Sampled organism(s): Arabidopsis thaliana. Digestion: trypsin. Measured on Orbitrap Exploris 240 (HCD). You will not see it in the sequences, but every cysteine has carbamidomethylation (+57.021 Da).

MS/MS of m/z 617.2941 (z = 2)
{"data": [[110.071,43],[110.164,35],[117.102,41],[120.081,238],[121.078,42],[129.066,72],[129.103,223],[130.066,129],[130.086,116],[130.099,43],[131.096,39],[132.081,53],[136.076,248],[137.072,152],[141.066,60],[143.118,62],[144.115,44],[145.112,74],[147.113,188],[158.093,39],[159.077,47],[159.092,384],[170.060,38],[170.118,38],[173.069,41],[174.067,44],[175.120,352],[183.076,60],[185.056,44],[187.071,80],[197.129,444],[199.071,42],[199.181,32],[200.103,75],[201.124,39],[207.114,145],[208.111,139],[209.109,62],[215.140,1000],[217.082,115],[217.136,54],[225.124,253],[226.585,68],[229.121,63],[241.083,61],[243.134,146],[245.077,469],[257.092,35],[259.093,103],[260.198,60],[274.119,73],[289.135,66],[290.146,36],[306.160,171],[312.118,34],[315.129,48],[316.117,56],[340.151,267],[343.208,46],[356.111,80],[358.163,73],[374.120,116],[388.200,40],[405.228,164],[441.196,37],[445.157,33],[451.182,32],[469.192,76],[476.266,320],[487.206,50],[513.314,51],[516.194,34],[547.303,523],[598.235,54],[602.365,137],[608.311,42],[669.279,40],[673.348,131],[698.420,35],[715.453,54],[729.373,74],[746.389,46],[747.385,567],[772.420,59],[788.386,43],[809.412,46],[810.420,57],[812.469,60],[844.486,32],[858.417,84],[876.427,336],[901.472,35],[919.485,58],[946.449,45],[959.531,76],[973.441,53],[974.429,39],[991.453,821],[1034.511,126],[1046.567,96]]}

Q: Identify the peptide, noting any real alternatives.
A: ELDEQ[Deamidated]AAAVMR (near certain, 99%)

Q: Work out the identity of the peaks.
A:
  215.140 a(2)
  991.453 y(9)
  747.385 y(7)
  547.303 y(5)
  245.077 internal DE
  175.120 y(1)
  876.427 y(8)
  476.266 y(4)
  340.151 b(3)-18
  225.124 b(2)-18
  306.160 y(2)
  405.228 y(3)
  243.134 b(2)
  374.120 internal DEQ[Deamidated]
  217.082 internal DE-28
  259.093 internal EQ[Deamidated]
  858.417 y(8)-18
  356.111 internal DEQ[Deamidated]-18
  469.192 b(4)-18
  358.163 b(3)
  289.135 y(2)-17
  229.121 internal LD
  241.083 internal EQ[Deamidated]-18
  598.235 b(5)-18
  973.441 y(9)-18
  487.206 b(4)
  388.200 y(3)-17
  669.279 b(6)-18
  974.429 y(9)-17
  158.093 y(1)-17
  201.124 internal LD-28
  445.157 internal DEQ[Deamidated]A

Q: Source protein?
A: AT4g32260/F10M6_100 (PDE334, Q42139), residues 137 to 147 (other genes whose proteins hold it: 1).

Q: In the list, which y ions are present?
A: y1, y2, y3, y4, y5, y7, y8 and y9.